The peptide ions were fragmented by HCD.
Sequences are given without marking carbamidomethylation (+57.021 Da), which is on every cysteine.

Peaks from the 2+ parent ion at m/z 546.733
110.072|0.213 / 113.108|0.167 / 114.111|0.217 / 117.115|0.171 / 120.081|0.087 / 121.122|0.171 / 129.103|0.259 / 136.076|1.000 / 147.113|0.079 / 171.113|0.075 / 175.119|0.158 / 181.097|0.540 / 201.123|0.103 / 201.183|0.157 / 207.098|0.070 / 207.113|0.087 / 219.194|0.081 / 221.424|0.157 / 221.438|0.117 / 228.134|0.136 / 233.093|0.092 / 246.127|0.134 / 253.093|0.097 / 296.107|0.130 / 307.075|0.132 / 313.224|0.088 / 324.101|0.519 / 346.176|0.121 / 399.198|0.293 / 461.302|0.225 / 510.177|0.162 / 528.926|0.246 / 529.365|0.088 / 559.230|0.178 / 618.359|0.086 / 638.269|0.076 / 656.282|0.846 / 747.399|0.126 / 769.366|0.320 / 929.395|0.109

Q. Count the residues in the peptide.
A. The peptide is 8 residues long.

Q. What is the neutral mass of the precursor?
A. First m/z − 1.00728, then × 2: 1091.451 Da.

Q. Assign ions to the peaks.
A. 147.113 is y1 +K | 399.198 is y3 +HD | 559.230 is y4 +C | 656.282 is y5 +P | 769.366 is y6 +L | 929.395 is y7 +C | 324.101 is b2 +YC | 129.103 is y1-18 | 638.269 is y5-18 | 296.107 is a2 | 253.093 is internal HD | 510.177 is internal PCHD | 110.072 is imm H | 136.076 is imm Y

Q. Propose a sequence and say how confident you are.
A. YCLPCHDK (firm)

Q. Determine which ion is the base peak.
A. It is imm Y at m/z 136.076: the immonium ion of tyrosine.

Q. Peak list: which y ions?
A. y1, y3, y4, y5, y6 and y7.

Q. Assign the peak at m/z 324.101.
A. You are looking at b2 at m/z 324.101, which corresponds to the first 2 residues (YC), charge 1+.

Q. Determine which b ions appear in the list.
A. b2.